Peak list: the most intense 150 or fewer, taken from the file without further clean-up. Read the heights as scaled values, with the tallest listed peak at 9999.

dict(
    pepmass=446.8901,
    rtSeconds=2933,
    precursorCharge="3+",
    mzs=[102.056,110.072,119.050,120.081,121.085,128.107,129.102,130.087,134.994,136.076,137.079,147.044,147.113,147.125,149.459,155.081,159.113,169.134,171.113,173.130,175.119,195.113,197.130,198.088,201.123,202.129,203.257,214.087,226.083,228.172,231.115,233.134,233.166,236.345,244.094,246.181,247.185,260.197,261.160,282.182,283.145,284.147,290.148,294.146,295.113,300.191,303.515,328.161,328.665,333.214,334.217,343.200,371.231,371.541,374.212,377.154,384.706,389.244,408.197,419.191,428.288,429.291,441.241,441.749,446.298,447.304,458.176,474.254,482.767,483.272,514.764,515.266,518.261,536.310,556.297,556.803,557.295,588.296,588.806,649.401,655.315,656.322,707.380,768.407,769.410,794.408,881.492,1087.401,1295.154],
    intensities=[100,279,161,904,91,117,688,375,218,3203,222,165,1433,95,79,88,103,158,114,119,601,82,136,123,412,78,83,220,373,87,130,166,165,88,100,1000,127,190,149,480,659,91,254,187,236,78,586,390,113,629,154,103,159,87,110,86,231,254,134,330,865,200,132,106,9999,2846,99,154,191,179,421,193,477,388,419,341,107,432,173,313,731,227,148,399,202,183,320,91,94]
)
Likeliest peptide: YFM[+15.9949]LLHVEDR (near certain, 99%)
Modified residues: oxidation on M3; Molecular formula: C61H91N15O17S; Calculated mass: 1337.6438 Da; Mass error: +3.5 ppm; Matched intensity: 33%; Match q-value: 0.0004; Observed mass: 1337.648 Da
Peak assignments: 102.056 Imm-E | 110.072 Imm-H | 120.081 Imm-F | 121.085 Imm-F iso1 | 136.076 Imm-Y | 137.079 Imm-Y iso1 | 175.119 y1 | 283.145 a2 | 284.147 a2 iso1 | 290.148 y2 | 295.113 FM[+15.9949] internal | 328.161 y5²⁺ | 328.665 y5²⁺ iso1 | 374.212 M[+15.9949]LL internal | 384.706 y6²⁺ | 408.197 FM[+15.9949]L internal | 419.191 y3 | 441.241 y7²⁺ | 458.176 b3 | 482.767 y8-CH4SO²⁺ | 483.272 y8-CH4SO²⁺ iso1 | 514.764 y8²⁺ | 515.266 y8²⁺ iso1 | 518.261 y4 | 556.297 y9-CH4SO²⁺ | 556.803 y9-CH4SO²⁺ iso1 | 588.296 y9²⁺ | 655.315 y5 | 656.322 y5 iso1 | 768.407 y6 | 769.410 y6 iso1 | 881.492 y7

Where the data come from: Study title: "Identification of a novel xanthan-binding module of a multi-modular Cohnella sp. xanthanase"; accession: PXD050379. Sample species: Cohnella sp. Recorded for this sample: strain: 56 VKM B-36720; genome: JAZDQE000000000; material: culture supernatant (secretome); extract: in-gel tryptic digest. Protein digestion was performed with trypsin. Instrument: Q Exactive HF (fragmentation by HCD).